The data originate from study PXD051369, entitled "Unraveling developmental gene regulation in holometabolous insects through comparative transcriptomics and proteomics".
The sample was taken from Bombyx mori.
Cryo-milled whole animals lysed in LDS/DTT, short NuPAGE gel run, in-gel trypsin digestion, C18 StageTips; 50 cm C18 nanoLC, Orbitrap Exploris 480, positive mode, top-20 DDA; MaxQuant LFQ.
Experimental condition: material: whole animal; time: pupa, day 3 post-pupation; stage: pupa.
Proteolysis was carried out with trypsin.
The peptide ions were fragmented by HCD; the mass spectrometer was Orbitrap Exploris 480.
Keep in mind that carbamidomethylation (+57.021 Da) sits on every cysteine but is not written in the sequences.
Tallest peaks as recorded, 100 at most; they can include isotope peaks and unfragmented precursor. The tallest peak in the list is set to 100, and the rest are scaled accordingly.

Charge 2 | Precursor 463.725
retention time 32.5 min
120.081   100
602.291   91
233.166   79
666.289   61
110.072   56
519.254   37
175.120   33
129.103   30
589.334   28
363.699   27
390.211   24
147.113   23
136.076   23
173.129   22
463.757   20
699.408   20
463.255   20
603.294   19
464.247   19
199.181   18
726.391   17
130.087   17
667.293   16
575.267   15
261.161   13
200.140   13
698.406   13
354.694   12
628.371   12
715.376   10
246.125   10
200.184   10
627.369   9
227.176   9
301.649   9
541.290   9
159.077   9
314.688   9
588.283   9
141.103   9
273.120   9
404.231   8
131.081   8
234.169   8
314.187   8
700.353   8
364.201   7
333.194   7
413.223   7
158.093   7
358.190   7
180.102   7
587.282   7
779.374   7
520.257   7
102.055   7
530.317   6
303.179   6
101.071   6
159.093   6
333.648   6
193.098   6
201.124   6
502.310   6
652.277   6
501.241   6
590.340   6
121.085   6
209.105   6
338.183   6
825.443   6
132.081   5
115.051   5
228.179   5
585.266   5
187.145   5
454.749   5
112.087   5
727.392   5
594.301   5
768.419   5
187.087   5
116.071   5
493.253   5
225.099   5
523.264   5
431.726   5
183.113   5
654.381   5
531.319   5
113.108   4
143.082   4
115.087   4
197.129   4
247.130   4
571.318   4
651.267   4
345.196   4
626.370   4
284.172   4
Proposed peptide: FIM[Oxidation]ESGAR
Estimated confidence: very strong
Mods: oxidation on M3
Formula: C39H63N11O13S
Explained intensity: 43%
Cleavages seen: 6 of 7
Species: Bombyx mori
Neutral mass: 925.435 Da
Order not shown by the fragments: G6-A7
Labelled peaks:
175.120	y1+
303.179	y3+
390.211	y4+
519.254	y5+
666.289	y6+
333.648	y6++
779.374	y7+
261.161	b2+
158.093	y1-NH3+
501.241	y5-H2O+
602.291	y6-CH4SO+
301.649	y6-CH4SO++
715.376	y7-CH4SO+
233.166	a2+
431.726	parent-CH4SO++
102.055	imm. E
112.087	imm. R-NH3
120.081	imm. F
121.085	imm. F iso1
234.169	a2+ iso1
520.257	y5+ iso1
603.294	y6-CH4SO+ iso1
667.293	y6+ iso1
Apparently also in the isolation window: TGNLHAWK, 2+, precursor 463.75. Ions: y1+ 147.113, b2+ 159.077, b3+ 273.120, y2+ 333.194, y3+ 404.231, b5+ 523.264, y4+ 541.290, b6+ 594.301, y6+ 768.419, y7+ 825.443